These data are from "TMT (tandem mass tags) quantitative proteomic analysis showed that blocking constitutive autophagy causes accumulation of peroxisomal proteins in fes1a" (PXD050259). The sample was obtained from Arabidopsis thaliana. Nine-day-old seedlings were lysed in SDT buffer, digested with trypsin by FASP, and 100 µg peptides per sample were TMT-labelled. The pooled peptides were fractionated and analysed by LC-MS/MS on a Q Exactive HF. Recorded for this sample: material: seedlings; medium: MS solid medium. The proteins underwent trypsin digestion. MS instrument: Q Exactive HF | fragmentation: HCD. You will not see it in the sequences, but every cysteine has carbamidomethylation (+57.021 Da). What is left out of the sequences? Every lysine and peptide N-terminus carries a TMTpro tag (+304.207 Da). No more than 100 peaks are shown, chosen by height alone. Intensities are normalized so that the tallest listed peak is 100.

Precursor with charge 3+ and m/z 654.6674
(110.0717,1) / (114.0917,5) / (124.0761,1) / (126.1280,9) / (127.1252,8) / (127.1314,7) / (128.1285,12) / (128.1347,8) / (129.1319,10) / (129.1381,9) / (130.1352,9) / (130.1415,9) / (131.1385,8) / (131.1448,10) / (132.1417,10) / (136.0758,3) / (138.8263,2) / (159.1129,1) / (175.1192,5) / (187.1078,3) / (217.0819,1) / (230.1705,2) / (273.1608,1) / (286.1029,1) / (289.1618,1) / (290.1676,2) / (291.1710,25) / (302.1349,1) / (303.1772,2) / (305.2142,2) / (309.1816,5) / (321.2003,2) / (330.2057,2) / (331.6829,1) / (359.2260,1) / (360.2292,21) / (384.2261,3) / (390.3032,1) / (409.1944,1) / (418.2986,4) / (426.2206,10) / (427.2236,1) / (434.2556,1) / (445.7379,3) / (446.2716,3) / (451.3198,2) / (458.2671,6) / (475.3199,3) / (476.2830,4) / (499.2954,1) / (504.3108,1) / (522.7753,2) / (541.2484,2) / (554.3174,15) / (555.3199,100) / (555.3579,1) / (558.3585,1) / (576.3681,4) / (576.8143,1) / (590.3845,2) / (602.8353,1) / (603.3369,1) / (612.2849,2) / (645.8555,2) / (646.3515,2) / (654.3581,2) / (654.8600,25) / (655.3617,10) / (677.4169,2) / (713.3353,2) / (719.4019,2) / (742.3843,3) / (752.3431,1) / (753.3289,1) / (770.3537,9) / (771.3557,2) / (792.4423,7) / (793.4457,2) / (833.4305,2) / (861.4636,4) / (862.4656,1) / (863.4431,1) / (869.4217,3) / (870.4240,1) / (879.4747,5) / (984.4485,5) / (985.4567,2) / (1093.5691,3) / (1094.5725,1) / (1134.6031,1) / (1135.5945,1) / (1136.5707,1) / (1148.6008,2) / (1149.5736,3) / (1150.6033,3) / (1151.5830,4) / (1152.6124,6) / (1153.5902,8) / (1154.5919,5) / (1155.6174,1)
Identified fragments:
m/z 175.1192: y1 +R
m/z 289.1618: y2 +N
m/z 426.2206: y3 +H
m/z 541.2484: y4 +D
m/z 612.2849: y5 +A
m/z 713.3353: y6 +T
m/z 770.3537: y7 +G
m/z 869.4217: y8 +V
m/z 984.4485: y9 +D
m/z 418.2986: b1 +L
m/z 475.3199: b2 +G
m/z 576.3681: b3 +T
m/z 677.4169: b4 +T
m/z 792.4423: b5 +D
m/z 879.4747: b6 +S
m/z 1093.5691: b8 +VD
m/z 409.1944: y3-NH3
m/z 752.3431: y7-H2O
m/z 753.3289: y7-NH3
m/z 558.3585: b3-H2O
m/z 861.4636: b6-H2O
m/z 390.3032: a1
m/z 302.1349: int. DSV
m/z 110.0717: imm. H
m/z 305.2142: tag ion
m/z 126.1280: reporter ion
m/z 127.1252: reporter ion
m/z 127.1314: reporter ion
m/z 128.1285: reporter ion
m/z 128.1347: reporter ion
m/z 129.1319: reporter ion
m/z 129.1381: reporter ion
m/z 130.1352: reporter ion
m/z 130.1415: reporter ion
m/z 131.1385: reporter ion
m/z 131.1448: reporter ion
m/z 132.1417: reporter ion
m/z 427.2236: y3 isotope
m/z 771.3557: y7 isotope
m/z 793.4457: b5 isotope
m/z 862.4656: b6-H2O isotope
m/z 870.4240: y8 isotope
m/z 985.4567: y9 isotope
m/z 1094.5725: b8 isotope
Suggested sequence: LGTTDSVDVGTADHNR
Confidence: 99%
Formula: C74[13C]7H133N23[15N]2O31
Share of listed intensity explained: 39%
Precursor neutral mass: 1960.980 Da